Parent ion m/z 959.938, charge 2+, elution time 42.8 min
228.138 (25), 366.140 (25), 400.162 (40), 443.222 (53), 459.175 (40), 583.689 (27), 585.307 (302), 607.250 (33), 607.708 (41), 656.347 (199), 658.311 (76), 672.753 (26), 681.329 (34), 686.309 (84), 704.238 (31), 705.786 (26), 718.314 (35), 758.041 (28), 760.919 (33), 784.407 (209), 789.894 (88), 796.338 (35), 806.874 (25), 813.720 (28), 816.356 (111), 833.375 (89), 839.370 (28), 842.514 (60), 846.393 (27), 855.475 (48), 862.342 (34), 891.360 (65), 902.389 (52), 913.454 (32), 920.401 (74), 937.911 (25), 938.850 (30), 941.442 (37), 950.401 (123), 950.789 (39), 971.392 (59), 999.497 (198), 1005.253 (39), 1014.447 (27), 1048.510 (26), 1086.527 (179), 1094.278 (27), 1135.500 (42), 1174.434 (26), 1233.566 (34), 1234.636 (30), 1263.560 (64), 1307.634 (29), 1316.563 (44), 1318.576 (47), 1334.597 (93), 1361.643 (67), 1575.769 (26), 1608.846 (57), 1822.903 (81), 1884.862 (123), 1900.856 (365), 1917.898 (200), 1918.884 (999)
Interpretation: NLNTDQFSSGAQAPNAQR (prob. 90%)
Theoretical neutral mass: 1917.8929 Da
Intensity explained: 37%
Backbone bonds with an ion: 9 of 17
Protein match: Grainyhead-like protein 1 homolog (GRHL1, Q9NZI5)
Organism: Homo sapiens
Precursor neutral mass: 1917.861 Da
Residues whose order the peaks leave open: N1-L2, N3-T4, S9-A11, P14-R18
What each peak is: 228.138 (b2); 443.222 (b4); 585.307 (y5); 656.347 (y6); 658.311 (a6); 681.329 (y13++); 686.309 (b6); 784.407 (y7); 816.356 (b7-NH3); 833.375 (b7); 846.393 (y16++); 902.389 (b8-H2O); 920.401 (b8); 999.497 (y10); 1086.527 (y11); 1135.500 (b11); 1263.560 (b12); 1334.597 (b13); 1361.643 (y13)

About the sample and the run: This one is from Homo sapiens. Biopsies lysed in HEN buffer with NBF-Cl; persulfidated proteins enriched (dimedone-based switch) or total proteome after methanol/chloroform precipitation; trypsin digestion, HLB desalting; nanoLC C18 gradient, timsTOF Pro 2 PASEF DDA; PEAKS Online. Recorded for this sample: material: esophageal biopsy. Cleavage enzyme: trypsin. Acquisition was done on timsTOF Pro 2.